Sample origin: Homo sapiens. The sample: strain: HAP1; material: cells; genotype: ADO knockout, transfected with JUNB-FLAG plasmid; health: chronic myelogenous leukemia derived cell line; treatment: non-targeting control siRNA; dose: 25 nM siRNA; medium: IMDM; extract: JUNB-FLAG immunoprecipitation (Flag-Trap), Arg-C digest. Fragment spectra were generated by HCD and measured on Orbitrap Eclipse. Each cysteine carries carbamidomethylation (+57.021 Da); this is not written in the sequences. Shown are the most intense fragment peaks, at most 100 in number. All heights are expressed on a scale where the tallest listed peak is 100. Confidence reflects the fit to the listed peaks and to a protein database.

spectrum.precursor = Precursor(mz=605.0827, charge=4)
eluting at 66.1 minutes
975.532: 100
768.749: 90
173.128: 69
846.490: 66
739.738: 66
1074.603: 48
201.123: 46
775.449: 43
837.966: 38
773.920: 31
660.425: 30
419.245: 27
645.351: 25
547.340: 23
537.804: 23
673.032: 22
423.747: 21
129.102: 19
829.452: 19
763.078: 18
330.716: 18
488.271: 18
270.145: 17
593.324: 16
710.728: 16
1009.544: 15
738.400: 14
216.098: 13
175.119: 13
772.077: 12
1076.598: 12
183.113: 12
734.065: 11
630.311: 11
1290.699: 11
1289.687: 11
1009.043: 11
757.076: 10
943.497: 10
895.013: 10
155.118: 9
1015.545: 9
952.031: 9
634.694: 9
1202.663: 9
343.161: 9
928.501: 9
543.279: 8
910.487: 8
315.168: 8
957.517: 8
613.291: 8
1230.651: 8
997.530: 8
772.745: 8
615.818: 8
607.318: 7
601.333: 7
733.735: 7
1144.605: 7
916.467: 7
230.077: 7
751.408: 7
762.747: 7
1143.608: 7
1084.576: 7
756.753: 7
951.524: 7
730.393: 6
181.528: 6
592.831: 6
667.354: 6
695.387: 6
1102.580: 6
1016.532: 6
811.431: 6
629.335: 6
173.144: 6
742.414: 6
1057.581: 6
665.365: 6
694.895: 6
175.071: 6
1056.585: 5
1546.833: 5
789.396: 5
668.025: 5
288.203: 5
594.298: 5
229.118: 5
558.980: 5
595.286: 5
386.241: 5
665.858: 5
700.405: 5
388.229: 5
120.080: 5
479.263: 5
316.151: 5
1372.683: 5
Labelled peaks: y1 +R 175.12 | y2 +L 288.20 | y3 +M 419.25 | y4 +K 547.34 | y5 +L 660.43 | y5++ 330.72 | y6 +D 775.45 | y6++ 388.23 | y7 +A 846.49 | y7++ 423.75 | y8 +E 975.53 | y8++ 488.27 | y9 +V 1074.60 | y9++ 537.80 | y10 +Q 1202.66 | y11 +S 1289.69 | y11++ 645.35 | y13++ +SV 738.40 | y14 +A 1546.83 | y14++ 773.92 | y15++ +K 837.97 | y15+++ 558.98 | y17++ +NL 951.52 | y17+++ 634.69 | y18++ +D 1009.04 | y18+++ 673.03 | y19+++ +L 710.73 | y20+++ +S 739.74 | y21+++ +S 768.75 | b2 +LS 201.12 | b6 630.31 | y8-H2O 957.52 | y8-H2O++ 479.26 | y9-H2O 1056.59 | y9-NH3 1057.58 | y10-H2O++ 592.83 | y10-NH3++ 593.32 | y21-H2O++ 1143.61 | b2-H2O 183.11 | b3-H2O 270.15 | b6-NH3 613.29 | a2 173.13 | internal SS 175.07 | internal SQ 216.10 | internal LD 229.12 | internal DN 230.08 | internal VSQ 315.17 | internal SLD 316.15 | internal LDN 343.16 | internal KASV 386.24 | y17++ isotope 952.03 | y18++ isotope 1009.54 | y11 isotope 1290.70
Putative peptide: LSSLDNLKASVSQVEADLKMLR
Probability correct: 99%
Calculated monoisotopic mass: 2416.2996 Da
Matched intensity: 75%
Bond coverage: 20 of 21
From protein: Cytoskeleton-associated protein 4 (CKAP4, Q07065)
Organism: Homo sapiens
Measured neutral mass: 2416.302 Da
Stretches of unproven order: S10-V11